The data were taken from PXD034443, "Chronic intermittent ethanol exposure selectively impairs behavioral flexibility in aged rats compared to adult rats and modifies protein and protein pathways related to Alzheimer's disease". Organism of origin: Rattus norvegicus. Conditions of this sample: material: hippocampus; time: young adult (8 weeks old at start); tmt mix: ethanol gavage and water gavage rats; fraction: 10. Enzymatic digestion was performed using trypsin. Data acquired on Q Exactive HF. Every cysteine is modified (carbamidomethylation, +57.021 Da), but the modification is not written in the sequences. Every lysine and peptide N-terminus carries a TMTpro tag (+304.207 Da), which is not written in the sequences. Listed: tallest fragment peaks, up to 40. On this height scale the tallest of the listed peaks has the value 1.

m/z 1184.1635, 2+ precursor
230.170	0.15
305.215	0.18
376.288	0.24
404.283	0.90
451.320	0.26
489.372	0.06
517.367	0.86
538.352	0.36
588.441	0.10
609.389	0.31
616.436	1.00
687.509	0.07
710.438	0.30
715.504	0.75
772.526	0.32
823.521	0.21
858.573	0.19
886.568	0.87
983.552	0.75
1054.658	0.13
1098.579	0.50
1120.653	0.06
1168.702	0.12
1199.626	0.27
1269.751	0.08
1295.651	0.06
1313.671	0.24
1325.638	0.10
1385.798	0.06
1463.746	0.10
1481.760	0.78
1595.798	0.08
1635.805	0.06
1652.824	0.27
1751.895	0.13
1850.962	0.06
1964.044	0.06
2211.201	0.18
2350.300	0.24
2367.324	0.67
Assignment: VIVVGNPANTN[+0.9840]CLTASK
How sure: firm, 99%
Not ruled out: n/a
Modifications: deamidation on N11
Theoretical neutral mass: 2366.3125 Da
Precursor mass error: -0.0 ppm
Backbone bonds with an ion: 15 of 16
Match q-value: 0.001
From protein: Malate dehydrogenase, cytoplasmic (Mdh1, O88989)
Taxon: Rattus norvegicus
Precursor neutral mass: 2366.312 Da
Fragment ions: 305.215 intact tag | 376.288 a1 | 404.283 b1 | 451.320 y1 | 489.372 a2 | 517.367 b2 | 538.352 y2 | 588.441 a3 | 609.389 y3 | 616.436 b3 | 687.509 a4 | 710.438 y4 | 715.504 b4 | 772.526 b5 | 823.521 y5 | 858.573 a6 | 886.568 b6 | 983.552 y6 | 1054.658 b8 | 1098.579 y7 | 1168.702 b9 | 1199.626 y8 | 1269.751 b10 | 1295.651 y9-18 | 1313.671 y9 | 1463.746 y11-18 | 1481.760 y11 | 1595.798 y12 | 1635.805 y13-17 | 1652.824 y13 | 1751.895 y14 | 1850.962 y15 | 1964.044 y16 | 2367.324 precursor